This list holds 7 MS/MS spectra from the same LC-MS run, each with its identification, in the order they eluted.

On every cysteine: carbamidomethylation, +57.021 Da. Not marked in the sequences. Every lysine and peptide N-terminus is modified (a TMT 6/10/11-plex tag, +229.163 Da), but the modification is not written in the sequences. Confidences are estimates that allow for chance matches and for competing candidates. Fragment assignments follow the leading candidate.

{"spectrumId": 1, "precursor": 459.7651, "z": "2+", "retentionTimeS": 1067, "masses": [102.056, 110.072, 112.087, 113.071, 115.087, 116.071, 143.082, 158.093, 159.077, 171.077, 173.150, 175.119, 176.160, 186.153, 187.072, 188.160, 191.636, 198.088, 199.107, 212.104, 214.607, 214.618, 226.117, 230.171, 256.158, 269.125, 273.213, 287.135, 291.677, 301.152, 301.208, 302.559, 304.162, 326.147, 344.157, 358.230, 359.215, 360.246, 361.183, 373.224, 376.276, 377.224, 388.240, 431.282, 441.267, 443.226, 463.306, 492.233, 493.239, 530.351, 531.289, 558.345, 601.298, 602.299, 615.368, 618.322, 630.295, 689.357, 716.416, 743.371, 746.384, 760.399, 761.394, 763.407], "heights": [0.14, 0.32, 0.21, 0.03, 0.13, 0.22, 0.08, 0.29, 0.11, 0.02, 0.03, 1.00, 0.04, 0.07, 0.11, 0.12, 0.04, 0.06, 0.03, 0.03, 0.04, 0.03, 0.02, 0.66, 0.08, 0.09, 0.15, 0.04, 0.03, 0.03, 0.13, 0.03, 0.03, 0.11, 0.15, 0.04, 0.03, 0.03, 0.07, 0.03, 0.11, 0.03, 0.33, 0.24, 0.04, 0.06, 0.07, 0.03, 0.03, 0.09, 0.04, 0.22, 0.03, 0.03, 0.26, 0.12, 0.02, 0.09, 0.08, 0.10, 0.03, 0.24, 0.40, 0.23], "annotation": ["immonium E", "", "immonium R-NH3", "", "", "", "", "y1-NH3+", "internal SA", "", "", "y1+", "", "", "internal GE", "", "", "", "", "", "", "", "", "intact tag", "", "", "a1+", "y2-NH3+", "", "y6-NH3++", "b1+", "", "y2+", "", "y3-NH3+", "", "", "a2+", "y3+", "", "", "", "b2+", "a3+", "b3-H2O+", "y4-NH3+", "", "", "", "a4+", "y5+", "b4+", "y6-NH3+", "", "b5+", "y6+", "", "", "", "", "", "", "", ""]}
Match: ASAVGER
P(correct): 90%
Elemental formula: C35[13C]4H68N11[15N]O13
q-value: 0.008
Source protein: Beta-hexosaminidase subunit beta (Hexb, P20060)
Order not shown by the fragments: A3-V4

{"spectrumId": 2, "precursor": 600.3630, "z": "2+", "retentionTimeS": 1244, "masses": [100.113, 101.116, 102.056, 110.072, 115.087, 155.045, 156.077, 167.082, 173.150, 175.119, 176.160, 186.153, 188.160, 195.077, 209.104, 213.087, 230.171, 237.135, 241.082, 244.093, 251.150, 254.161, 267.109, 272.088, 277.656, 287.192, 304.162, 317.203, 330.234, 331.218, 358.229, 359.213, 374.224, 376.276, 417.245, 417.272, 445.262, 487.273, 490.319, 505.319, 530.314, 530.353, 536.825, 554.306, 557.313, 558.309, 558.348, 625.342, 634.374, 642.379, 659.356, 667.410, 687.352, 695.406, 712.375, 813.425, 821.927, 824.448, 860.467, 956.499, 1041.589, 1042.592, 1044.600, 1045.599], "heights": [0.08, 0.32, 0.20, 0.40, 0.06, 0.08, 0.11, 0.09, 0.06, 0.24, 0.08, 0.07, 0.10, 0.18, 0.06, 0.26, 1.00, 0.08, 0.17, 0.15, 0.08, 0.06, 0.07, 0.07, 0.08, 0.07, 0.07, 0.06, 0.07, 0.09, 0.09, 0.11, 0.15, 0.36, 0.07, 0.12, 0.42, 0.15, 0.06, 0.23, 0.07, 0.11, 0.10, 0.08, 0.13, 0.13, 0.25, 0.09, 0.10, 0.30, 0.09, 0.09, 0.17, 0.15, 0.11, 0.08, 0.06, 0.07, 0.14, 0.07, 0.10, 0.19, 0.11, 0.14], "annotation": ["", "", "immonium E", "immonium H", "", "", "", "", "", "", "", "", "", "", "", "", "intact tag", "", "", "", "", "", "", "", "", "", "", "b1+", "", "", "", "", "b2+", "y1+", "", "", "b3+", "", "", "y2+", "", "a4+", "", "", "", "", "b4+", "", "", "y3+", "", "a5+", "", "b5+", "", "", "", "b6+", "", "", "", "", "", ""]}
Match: SGAIHEK
P(correct): 99%
Elemental formula: C47[13C]8H92N12[15N]2O15
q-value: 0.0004
Source protein: Protein PRRC1 (Prrc1, Q3UPH1)
Order not shown by the fragments: none

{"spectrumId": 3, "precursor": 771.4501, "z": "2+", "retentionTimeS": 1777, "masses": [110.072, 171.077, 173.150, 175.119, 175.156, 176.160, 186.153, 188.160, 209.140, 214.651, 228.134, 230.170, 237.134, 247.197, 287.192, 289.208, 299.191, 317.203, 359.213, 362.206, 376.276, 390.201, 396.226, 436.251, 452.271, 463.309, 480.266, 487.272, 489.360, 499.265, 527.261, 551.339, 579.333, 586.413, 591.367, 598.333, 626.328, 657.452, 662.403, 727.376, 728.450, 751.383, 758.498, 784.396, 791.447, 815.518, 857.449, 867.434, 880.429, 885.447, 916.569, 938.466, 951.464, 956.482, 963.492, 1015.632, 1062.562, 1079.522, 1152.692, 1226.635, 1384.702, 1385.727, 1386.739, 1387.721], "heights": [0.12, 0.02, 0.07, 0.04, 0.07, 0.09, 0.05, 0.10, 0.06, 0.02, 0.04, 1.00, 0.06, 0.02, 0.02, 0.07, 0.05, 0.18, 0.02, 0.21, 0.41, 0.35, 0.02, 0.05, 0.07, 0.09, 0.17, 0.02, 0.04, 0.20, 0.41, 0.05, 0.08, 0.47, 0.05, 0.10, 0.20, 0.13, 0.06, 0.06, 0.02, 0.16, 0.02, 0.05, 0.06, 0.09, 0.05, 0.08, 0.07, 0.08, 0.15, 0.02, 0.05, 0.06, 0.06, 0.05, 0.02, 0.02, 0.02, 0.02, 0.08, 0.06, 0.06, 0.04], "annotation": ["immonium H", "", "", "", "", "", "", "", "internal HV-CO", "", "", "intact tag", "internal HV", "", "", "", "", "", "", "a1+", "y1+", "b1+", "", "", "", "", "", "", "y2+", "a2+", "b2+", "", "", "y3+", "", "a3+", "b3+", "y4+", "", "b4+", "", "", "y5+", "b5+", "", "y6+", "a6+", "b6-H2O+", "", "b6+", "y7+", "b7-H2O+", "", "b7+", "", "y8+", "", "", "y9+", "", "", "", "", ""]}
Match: CHVTGTAPIK
P(correct): 99%
Elemental formula: C62[13C]8H118N16[15N]2O18S
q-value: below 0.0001
Source protein: Titin (Ttn, A2ASS6)
Order not shown by the fragments: none

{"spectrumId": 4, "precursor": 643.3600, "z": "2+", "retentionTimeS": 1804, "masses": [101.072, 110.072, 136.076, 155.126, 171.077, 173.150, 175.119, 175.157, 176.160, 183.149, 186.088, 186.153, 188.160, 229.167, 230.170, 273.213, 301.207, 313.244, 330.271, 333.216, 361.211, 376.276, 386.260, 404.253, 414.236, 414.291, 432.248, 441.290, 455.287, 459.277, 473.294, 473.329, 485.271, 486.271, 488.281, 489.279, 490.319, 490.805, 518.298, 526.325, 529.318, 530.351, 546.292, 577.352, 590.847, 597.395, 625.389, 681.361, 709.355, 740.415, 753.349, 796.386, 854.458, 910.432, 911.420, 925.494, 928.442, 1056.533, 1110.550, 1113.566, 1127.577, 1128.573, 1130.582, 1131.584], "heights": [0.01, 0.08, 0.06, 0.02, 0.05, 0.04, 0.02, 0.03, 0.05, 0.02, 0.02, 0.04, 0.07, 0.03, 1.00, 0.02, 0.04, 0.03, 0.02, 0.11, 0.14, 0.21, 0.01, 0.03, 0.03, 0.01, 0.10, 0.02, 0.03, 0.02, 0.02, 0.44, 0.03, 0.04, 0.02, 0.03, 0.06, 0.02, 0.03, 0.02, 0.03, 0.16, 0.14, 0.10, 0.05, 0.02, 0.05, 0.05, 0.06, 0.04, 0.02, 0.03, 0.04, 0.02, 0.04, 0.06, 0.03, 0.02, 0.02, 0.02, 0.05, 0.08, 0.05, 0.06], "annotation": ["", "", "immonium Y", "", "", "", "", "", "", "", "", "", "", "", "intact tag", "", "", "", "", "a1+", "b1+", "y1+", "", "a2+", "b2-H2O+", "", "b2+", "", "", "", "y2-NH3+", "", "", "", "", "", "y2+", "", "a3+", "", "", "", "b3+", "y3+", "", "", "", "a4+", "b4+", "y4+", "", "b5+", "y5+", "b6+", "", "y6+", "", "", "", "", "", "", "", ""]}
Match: MANYSNK
P(correct): 90%
Elemental formula: C50[13C]8H94N12[15N]2O16S
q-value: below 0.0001
Source protein: Pyruvate dehydrogenase phosphatase regulatory subunit, mitochondrial (Pdpr, Q7TSQ8)
Order not shown by the fragments: none

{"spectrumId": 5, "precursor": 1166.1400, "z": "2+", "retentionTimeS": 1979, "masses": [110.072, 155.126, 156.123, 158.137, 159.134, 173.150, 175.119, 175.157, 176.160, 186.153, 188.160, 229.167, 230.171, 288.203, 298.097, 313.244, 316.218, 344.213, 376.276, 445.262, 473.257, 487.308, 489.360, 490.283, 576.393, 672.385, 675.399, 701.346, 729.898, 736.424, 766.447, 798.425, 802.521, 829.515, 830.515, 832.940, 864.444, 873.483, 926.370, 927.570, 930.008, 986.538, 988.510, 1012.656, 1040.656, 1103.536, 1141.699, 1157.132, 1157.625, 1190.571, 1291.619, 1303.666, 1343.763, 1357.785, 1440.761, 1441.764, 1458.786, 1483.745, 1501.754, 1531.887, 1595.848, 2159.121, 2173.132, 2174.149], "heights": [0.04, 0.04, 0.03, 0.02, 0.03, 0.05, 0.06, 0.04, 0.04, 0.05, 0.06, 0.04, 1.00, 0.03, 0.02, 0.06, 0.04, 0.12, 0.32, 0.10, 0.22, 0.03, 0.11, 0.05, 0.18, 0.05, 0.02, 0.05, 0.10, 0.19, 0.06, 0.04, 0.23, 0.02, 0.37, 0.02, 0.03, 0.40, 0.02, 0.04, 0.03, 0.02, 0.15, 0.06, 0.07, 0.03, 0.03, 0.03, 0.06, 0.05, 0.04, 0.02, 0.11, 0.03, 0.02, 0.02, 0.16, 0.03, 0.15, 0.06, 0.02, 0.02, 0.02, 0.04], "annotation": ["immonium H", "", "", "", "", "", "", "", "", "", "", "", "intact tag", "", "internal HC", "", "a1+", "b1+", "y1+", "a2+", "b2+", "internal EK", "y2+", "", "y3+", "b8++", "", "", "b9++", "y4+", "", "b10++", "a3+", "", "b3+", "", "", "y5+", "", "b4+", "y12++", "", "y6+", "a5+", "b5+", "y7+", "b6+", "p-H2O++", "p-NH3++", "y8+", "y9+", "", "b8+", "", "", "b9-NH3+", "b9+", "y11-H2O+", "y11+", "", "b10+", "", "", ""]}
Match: NEKPLTSDDHCSLK
P(correct): 99%
Elemental formula: C91[13C]12H170N23[15N]3O32S
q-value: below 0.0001
Source protein: Myomesin-1 (Myom1, Q62234)
Order not shown by the fragments: none

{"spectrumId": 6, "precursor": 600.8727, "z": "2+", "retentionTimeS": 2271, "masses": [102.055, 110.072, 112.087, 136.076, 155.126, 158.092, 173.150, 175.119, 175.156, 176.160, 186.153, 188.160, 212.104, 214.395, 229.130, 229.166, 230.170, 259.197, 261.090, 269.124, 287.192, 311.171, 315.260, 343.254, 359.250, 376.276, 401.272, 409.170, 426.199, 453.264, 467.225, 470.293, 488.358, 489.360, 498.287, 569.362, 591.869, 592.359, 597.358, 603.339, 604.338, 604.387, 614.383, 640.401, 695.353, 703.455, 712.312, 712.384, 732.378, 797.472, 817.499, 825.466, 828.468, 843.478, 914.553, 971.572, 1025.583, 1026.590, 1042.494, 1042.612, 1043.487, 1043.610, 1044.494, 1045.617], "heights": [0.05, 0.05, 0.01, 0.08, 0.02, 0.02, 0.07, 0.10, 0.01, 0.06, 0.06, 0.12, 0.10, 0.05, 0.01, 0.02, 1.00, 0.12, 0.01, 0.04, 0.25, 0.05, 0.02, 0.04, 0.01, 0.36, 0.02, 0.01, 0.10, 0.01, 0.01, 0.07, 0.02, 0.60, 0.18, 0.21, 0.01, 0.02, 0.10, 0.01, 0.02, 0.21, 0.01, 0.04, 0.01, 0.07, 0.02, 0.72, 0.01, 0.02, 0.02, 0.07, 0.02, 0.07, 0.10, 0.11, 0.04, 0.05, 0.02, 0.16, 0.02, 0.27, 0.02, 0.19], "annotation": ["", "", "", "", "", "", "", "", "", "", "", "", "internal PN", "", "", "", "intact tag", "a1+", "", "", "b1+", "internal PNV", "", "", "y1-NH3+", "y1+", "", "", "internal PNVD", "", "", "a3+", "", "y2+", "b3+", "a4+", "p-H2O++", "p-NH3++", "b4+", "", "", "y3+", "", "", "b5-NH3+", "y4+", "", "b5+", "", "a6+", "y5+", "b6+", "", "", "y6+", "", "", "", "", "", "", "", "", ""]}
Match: GPNVDIK
P(correct): 99%
Elemental formula: C48[13C]8H95N11[15N]2O15
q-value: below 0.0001
Source protein: AHNAK nucleoprotein (Ahnak, E9Q616)
Order not shown by the fragments: none

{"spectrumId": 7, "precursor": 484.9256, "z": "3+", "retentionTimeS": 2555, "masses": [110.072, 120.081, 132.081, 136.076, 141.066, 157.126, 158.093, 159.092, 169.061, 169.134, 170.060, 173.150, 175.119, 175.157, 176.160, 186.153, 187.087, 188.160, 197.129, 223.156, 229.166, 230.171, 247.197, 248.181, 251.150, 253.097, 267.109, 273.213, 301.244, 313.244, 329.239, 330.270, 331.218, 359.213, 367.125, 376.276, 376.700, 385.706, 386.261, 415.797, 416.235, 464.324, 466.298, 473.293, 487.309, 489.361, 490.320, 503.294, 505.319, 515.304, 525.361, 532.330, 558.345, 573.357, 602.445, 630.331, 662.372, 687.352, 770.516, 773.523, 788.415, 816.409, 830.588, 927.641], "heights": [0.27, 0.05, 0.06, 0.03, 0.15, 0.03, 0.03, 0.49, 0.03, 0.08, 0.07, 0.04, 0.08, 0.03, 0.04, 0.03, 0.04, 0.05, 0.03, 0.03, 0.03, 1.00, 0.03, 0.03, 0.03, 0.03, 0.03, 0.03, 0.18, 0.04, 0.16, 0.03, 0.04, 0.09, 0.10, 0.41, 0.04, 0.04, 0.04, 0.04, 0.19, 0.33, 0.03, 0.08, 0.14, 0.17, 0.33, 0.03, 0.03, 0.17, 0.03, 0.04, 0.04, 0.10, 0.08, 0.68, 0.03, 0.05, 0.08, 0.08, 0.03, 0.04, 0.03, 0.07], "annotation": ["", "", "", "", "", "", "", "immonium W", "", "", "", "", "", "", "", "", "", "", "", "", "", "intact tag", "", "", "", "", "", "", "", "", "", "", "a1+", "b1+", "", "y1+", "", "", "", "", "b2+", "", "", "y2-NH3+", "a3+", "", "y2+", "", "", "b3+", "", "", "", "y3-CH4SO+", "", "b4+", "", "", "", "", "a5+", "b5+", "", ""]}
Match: EGVDWM(ox)NK
P(correct): 99%
Elemental formula: C58[13C]8H103N13[15N]2O19S
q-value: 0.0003
Source protein: NADH dehydrogenase [ubiquinone] flavoprotein 1, mitochondrial (Ndufv1, Q91YT0)
Order not shown by the fragments: none

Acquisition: Sample origin: Mus musculus. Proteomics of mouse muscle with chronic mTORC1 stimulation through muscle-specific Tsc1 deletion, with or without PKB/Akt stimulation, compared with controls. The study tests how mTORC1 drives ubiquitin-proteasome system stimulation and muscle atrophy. Conditions of this sample: material: skeletal muscle. Protein cleavage by trypsin. MS instrument: Q Exactive HF.